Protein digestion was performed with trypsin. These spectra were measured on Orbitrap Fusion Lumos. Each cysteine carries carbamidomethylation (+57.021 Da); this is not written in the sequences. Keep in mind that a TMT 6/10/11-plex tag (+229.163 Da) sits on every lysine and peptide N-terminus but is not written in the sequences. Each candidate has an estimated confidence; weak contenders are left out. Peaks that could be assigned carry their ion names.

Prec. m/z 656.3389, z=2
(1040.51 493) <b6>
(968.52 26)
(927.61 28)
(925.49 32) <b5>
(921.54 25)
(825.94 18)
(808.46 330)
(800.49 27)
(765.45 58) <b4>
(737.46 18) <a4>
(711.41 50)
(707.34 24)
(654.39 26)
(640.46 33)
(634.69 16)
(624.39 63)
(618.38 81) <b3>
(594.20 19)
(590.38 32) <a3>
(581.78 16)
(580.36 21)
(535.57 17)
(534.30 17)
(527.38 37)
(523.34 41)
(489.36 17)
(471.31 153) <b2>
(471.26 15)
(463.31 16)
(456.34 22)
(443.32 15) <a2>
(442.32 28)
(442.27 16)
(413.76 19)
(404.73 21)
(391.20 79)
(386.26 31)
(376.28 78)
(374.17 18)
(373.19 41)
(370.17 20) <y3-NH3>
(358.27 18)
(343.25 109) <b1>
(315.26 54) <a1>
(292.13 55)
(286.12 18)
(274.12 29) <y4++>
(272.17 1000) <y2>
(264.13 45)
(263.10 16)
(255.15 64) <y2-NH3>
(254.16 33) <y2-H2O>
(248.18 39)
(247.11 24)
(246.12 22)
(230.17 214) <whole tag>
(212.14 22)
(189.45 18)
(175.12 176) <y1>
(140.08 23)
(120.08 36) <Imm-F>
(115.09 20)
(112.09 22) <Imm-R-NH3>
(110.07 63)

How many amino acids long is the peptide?
Number of residues: 8.

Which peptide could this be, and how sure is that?
LQFFCDPR (confidence 99%)

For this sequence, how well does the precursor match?
Theoretical m/z 656.3395; mass error -0.9 ppm.

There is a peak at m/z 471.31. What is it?
m/z 471.31 is assigned as b2, that is, the first 2 residues (LQ), charge 1+.

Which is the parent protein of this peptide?
Acylglycerol kinase, mitochondrial (AGK, A0ABI7YVQ5), residues 403 to 410.